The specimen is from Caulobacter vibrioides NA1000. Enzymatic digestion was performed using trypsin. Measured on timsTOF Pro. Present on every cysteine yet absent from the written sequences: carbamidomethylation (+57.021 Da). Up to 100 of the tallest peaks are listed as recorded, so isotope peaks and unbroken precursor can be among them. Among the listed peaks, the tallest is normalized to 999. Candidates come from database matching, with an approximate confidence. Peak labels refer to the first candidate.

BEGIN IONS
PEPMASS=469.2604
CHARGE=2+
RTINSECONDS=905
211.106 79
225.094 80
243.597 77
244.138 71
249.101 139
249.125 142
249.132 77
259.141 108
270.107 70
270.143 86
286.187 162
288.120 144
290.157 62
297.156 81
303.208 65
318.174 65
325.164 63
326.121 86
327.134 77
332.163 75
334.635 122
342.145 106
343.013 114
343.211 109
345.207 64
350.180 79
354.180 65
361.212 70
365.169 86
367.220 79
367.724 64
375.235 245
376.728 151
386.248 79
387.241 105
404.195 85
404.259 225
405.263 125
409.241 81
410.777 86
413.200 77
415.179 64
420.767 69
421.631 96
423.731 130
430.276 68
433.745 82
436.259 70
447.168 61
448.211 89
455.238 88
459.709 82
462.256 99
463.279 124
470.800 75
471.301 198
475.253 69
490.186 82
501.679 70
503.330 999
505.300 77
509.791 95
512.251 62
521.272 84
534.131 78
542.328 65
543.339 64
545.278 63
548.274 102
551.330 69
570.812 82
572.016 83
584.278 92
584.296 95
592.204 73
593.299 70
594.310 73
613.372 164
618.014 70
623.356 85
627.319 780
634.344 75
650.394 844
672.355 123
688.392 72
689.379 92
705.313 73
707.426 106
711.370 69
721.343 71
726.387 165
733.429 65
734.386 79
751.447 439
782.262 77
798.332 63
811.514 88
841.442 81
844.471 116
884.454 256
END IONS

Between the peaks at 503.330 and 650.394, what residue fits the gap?
Here the gap is 147.064, a match for phenylalanine (F) with its residue mass of 147.068.

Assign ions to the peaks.
b3-H2O: 270.107
y2-NH3: 286.187
b3: 288.120
y2: 303.208
y6-H2O(2+): 367.220
y6-H2O(2+) isotope: 367.724
y3-H2O: 386.248
y3-NH3: 387.241
y3: 404.259
y3 isotope: 405.263
y4: 503.330
y5: 650.394
y6-H2O: 733.429
y6: 751.447

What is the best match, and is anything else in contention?
1. GETFVTRK, probability 99%